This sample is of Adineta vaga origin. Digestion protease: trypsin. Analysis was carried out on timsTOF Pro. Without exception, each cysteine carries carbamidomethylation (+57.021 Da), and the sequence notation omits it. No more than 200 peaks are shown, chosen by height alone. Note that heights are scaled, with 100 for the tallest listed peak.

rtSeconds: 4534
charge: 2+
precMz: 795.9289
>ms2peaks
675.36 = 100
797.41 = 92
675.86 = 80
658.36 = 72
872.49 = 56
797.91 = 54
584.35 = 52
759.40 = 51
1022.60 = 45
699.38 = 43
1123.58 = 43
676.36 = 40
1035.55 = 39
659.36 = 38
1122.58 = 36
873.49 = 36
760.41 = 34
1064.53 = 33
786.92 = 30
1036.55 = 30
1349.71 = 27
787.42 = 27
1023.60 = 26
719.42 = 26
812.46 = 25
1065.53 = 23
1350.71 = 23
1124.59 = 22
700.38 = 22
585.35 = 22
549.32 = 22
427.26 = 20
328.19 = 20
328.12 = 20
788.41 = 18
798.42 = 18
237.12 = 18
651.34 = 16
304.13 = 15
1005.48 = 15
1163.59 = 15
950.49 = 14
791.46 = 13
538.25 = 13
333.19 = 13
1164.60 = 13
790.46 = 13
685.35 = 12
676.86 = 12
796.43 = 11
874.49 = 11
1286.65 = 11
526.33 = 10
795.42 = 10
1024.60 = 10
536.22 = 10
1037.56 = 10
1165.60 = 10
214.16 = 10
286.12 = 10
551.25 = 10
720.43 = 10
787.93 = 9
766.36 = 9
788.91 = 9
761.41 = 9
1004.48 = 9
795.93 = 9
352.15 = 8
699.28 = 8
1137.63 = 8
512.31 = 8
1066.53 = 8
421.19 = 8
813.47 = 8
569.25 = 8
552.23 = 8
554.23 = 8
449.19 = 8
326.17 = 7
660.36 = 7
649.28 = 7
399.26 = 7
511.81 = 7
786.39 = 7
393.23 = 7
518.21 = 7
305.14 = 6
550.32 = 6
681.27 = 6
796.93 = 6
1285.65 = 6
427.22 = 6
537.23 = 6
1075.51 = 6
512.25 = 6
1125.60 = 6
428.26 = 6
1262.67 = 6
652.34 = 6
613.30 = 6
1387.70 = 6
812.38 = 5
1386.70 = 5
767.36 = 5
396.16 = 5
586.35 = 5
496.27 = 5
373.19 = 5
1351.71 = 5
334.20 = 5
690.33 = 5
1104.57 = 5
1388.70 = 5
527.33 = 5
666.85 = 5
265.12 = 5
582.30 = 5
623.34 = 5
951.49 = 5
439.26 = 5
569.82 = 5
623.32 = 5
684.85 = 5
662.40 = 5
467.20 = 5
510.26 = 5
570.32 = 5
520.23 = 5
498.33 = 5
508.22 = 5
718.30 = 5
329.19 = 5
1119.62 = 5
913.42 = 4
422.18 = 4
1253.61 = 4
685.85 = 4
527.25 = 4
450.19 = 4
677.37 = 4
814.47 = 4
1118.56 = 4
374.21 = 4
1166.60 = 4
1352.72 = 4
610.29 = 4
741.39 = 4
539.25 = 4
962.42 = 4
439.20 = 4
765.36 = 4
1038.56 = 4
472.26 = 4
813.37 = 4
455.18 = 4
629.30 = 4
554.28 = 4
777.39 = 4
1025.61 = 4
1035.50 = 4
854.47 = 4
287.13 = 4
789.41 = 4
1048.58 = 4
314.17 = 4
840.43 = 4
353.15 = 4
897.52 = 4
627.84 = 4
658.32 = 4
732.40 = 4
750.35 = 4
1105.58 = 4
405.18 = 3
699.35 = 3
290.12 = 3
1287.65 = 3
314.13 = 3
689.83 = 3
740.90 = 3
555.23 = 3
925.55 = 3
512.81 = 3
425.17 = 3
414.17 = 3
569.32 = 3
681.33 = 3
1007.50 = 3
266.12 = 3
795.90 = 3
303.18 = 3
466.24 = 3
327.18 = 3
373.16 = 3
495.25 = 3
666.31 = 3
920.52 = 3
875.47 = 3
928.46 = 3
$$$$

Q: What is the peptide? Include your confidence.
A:
* QIPDDPLIDPLAAGR (confident, 99%)

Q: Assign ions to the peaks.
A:
m/z 303.18: y3
m/z 374.21: y4
m/z 584.35: y6
m/z 699.38: y7
m/z 812.46: y8
m/z 925.55: y9
m/z 1022.60: y10
m/z 511.81: y10++
m/z 1137.63: y11
m/z 569.32: y11++
m/z 1349.71: y13
m/z 675.36: y13++
m/z 569.25: b5
m/z 666.31: b6
m/z 1007.50: b9
m/z 1119.62: y11-H2O
m/z 666.85: y13-NH3++
m/z 551.25: b5-H2O
m/z 552.23: b5-NH3
m/z 649.28: b6-NH3
m/z 214.16: a2
m/z 786.92: precursor-H2O++
m/z 795.93: precursor++
m/z 326.17: internal-IPD
m/z 328.12: internal-PDD
m/z 425.17: internal-PDDP
m/z 439.26: internal-DPLI
m/z 538.25: internal-PDDPL
m/z 651.34: internal-PDDPLI
m/z 512.31: y10++ M+1
m/z 512.81: y10++ M+2
m/z 539.25: internal-PDDPL M+1
m/z 585.35: y6 M+1
m/z 586.35: y6 M+2
m/z 652.34: internal-PDDPLI M+1
m/z 675.86: y13++ M+1
m/z 676.36: y13++ M+2
m/z 676.86: y13++ M+3
m/z 700.38: y7 M+1
m/z 787.42: precursor-H2O++ M+1
m/z 796.43: precursor++ M+1
m/z 796.93: precursor++ M+2
m/z 813.47: y8 M+1
m/z 814.47: y8 M+2
m/z 1023.60: y10 M+1
m/z 1024.60: y10 M+2
m/z 1025.61: y10 M+3
m/z 1350.71: y13 M+1
m/z 1351.71: y13 M+2
m/z 1352.72: y13 M+3

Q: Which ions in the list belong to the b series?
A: b5, b6 and b9.

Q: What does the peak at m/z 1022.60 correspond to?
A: m/z 1022.60 corresponds to y10, i.e. the last 10 residues (PLIDPLAAGR), charge 1+.